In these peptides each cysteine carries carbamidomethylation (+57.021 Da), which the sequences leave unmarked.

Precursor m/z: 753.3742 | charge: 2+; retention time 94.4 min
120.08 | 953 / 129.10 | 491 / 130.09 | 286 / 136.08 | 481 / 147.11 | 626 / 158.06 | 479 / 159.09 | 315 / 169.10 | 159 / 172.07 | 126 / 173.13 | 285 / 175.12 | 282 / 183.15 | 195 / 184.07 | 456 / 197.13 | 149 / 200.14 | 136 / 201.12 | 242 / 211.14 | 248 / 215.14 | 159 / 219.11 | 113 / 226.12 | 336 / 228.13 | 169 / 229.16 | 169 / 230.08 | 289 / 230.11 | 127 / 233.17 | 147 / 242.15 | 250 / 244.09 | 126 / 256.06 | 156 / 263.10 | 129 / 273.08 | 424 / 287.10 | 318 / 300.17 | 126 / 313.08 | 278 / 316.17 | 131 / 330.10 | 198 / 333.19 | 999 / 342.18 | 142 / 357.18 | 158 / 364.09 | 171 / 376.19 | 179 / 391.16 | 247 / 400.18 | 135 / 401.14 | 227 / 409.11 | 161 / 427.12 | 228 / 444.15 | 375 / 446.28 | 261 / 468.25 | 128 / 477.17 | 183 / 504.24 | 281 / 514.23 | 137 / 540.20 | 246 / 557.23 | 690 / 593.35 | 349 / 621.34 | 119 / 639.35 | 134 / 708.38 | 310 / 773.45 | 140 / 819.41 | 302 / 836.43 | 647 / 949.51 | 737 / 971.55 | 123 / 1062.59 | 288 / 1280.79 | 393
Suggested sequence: [+43.0058]-NDGNLIQDFIWK
Conf.: 0.70
Lower-ranked matches: nothing close
Ions assigned:
m/z 120.08: imm F
m/z 129.10: y(1)-H2O
m/z 130.09: y(1)-NH3
m/z 147.11: y(1)
m/z 158.06: b(1)
m/z 159.09: imm W
m/z 172.07: internal GN
m/z 200.14: internal NL-CO
m/z 228.13: internal NL
m/z 242.15: internal IQ
m/z 244.09: internal QD
m/z 256.06: b(2)-NH3
m/z 263.10: internal DF
m/z 273.08: b(2)
m/z 287.10: internal DGN
m/z 300.17: internal IW
m/z 313.08: b(3)-NH3
m/z 316.17: y(2)-NH3
m/z 330.10: b(3)
m/z 333.19: y(2)
m/z 357.18: internal IQD
m/z 376.19: internal DFI
m/z 391.16: internal QDF
m/z 400.18: internal DGNL
m/z 427.12: b(4)-NH3
m/z 444.15: b(4)
m/z 446.28: y(3)
m/z 504.24: internal IQDF
m/z 540.20: b(5)-NH3
m/z 557.23: b(5)
m/z 593.35: y(4)
m/z 819.41: y(6)-NH3
m/z 836.43: y(6)
m/z 949.51: y(7)

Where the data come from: Organism: Sporothrix sp. Enzyme: trypsin. Note that the data were acquired on Orbitrap Exploris 480 with HCD fragmentation.